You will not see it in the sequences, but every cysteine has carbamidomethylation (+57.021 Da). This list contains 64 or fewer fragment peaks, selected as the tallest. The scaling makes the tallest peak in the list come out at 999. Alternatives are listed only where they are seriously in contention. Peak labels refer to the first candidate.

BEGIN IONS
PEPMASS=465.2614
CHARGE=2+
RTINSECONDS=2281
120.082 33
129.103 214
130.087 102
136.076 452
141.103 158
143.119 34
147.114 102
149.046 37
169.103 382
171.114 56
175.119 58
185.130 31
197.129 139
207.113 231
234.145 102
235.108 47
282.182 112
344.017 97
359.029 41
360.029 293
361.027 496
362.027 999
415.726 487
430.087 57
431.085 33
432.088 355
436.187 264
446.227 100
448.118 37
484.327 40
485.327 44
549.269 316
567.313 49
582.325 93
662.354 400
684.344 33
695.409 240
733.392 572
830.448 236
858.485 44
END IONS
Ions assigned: {"y1 +K": 147.114, "y3 +CE": 436.187, "y4 +L": 549.269, "y5 +I": 662.354, "y6 +A": 733.392, "y7 +P": 830.448, "y7++": 415.726, "b2 +VP": 197.129, "y1-H2O": 129.103, "y1-NH3": 130.087, "internal PAI": 282.182, "internal PAILCE": 684.344}
Possible identities:
1) VPAILCEK, 99%
Formula: C41H72N10O12S; Calculated mass: 928.5052 Da; Precursor mass error: +3.3 ppm; Explained intensity: 39%; Species: Brucella abortus; Neutral mass: 928.508 Da; Order not shown by the fragments: C6-E7

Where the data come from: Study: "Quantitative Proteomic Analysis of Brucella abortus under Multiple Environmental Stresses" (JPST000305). The biological material was derived from Brucella abortus. Recorded for this sample: strain: 104-M; material: cells. The proteins had been digested by trypsin. Instrument = Q Exactive.